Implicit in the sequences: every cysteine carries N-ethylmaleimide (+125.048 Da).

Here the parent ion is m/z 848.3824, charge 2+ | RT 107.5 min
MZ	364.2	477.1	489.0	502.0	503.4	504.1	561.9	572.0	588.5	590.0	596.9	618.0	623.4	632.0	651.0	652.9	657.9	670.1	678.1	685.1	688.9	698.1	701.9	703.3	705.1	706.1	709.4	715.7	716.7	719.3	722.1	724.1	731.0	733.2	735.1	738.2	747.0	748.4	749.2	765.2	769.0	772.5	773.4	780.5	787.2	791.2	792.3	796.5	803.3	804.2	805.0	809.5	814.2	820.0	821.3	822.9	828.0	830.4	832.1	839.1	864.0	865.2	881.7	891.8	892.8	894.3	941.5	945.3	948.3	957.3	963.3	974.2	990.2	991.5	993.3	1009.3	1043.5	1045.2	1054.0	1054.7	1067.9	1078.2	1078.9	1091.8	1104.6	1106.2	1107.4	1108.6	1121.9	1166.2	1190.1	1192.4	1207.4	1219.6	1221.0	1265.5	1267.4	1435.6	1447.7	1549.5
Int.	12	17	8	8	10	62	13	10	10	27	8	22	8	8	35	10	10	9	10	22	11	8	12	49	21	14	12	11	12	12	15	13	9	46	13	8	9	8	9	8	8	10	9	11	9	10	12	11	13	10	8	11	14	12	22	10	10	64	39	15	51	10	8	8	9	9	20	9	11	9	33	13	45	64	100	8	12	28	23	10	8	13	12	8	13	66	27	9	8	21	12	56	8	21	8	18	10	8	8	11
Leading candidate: FTDLLLEMDENCK 0.99
Modifications: only the fixed ones
Molecular formula: C73H114N16O26S2
Calculated monoisotopic mass: 1694.7532 Da
Intensity explained: 34%
Bond coverage: 9 of 12
Protein match: CUB and zona pellucida-like domain-containing protein 1 (Cuzd1, P70412)
Organism: Mus musculus
Precursor neutral mass: 1694.750 Da
Interpreted peaks: 489.0 [y3 +NCK], 618.0 [y4 +E], 733.2 [y5 +D], 864.0 [y6 +M], 993.3 [y7 +E], 1106.2 [y8 +L], 1447.7 [y11 +DLL], 724.1 [y11^2], 477.1 [b4], 590.0 [b5 +L], 703.3 [b6 +L], 832.1 [b7 +E], 963.3 [b8 +M], 1078.2 [b9 +D], 1207.4 [b10 +E], 1549.5 [b12 +NC], 572.0 [b5-H2O], 814.2 [b7-H2O], 945.3 [b8-H2O], 839.1 [precursor-H2O^2], 865.2 [y6+i], 1107.4 [y8+i]

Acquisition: Digested with trypsin. The spectra come from Orbitrap Fusion Lumos, and fragmentation was by CID. Fragments were measured at unit resolution, so match them within 0.5 m/z.